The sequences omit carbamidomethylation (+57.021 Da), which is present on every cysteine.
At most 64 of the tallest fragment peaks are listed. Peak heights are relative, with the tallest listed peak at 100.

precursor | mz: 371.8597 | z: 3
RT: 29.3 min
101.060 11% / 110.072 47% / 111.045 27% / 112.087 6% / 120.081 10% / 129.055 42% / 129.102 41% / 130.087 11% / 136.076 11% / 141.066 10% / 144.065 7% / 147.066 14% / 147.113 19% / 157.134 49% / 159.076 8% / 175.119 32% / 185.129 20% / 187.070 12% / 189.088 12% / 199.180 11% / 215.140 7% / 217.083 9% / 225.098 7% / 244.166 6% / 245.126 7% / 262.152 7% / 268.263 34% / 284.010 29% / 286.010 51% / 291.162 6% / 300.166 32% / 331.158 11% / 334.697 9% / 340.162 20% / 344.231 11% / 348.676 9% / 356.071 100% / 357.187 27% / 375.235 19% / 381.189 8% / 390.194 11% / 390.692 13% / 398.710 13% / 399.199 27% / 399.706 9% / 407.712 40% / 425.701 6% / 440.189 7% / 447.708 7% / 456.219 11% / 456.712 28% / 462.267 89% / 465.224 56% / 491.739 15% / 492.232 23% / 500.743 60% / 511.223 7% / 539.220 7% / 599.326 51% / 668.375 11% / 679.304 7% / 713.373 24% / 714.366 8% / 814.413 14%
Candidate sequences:
- LADTNHSLSR: 0.99
Modifications: none
Chemical formula: C45H76N16O17
Calculated mass: 1112.5574 Da
Source protein: Peroxiredoxin TSA1-B (TSA1B, P0CU34)
Organism: Candida albicans
Specificity: one end was not made by the enzyme
Residues whose order the peaks leave open: none
Fragment annotation: 175.119: y(1) +R | 262.152: y(2) +S | 375.235: y(3) +L | 462.267: y(4) +S | 599.326: y(5) +H | 300.166: y(5) 2+ | 713.373: y(6) +N | 357.187: y(6) 2+ | 814.413: y(7) +T | 407.712: y(7) 2+ | 465.224: y(8) 2+ +D | 500.743: y(9) 2+ +A | 185.129: b(2) +LA | 245.126: y(2)-NH3 | 291.162: y(5)-H2O 2+ | 348.676: y(6)-NH3 2+ | 398.710: y(7)-H2O 2+ | 399.199: y(7)-NH3 2+ | 456.219: y(8)-H2O 2+ | 456.712: y(8)-NH3 2+ | 491.739: y(9)-H2O 2+ | 492.232: y(9)-NH3 2+ | 157.134: a(2) | 159.076: internal AD-CO | 187.070: internal AD | 189.088: internal DT-CO | 217.083: internal DT | 225.098: internal HS | 440.189: internal TNHS | 110.072: Imm-H | 112.087: Imm-R-NH3

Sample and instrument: Digested with trypsin. How were the ions fragmented? By HCD.